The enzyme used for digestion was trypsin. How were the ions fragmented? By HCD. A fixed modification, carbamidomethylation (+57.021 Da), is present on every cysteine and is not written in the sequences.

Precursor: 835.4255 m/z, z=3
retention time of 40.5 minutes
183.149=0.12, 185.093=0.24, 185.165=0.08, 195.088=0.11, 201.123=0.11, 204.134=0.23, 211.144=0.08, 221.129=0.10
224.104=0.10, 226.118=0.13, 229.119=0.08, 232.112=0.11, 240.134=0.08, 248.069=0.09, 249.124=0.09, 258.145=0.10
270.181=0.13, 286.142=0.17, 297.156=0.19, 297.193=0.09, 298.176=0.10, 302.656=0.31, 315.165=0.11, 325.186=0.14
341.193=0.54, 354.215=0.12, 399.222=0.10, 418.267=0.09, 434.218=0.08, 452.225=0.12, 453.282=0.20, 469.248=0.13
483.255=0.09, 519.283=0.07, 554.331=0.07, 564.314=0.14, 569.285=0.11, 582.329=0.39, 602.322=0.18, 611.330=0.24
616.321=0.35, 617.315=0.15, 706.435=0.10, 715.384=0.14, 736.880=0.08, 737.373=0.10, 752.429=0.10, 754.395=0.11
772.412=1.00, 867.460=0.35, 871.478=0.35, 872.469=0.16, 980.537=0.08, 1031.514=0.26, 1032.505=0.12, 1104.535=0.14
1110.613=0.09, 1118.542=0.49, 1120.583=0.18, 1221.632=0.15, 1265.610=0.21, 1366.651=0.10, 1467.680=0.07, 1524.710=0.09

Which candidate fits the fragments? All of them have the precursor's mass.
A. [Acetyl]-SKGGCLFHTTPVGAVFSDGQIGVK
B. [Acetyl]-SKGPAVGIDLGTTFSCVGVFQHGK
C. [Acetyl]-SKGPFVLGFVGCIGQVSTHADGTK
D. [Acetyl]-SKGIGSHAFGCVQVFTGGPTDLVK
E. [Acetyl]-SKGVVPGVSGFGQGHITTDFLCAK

Answer: B
b and y ions matched: 3 for A, 22 for B, 2 for C, 2 for D and 2 for E.

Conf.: high
Fragment matches: int HG at 195.09 | int ID-CO at 201.12 | y2 at 204.13 | int TF-CO at 221.13 | int GPA at 226.12 | int ID at 229.12 | b2-H2O at 240.13 | int SC at 248.07 | int TF at 249.12 | b2 at 258.15 | int VGI at 270.18 | b3-H2O at 297.16 | b3 at 315.17 | int GPAV at 325.19 | y3 at 341.19 | int KGPA at 354.22 | int GIDL at 399.22 | y4-NH3 at 452.23 | y4 at 469.25 | b5 at 483.26 | b11 2+ at 519.28 | a6 at 554.33 | b6-H2O at 564.31 | b6 at 582.33 | b13-H2O 2+ at 611.33 | y5 at 616.32 | y6 at 715.38 | b15 2+ at 737.37 | b8 at 752.43 | y7 at 772.41 | b9 at 867.46 | y8 at 871.48 | b10 at 980.54 | y9 at 1031.51 | y10 at 1118.54 | b12-H2O at 1120.58 | b13-H2O at 1221.63 | y11 at 1265.61 | y12 at 1366.65 | y13 at 1467.68 | y14 at 1524.71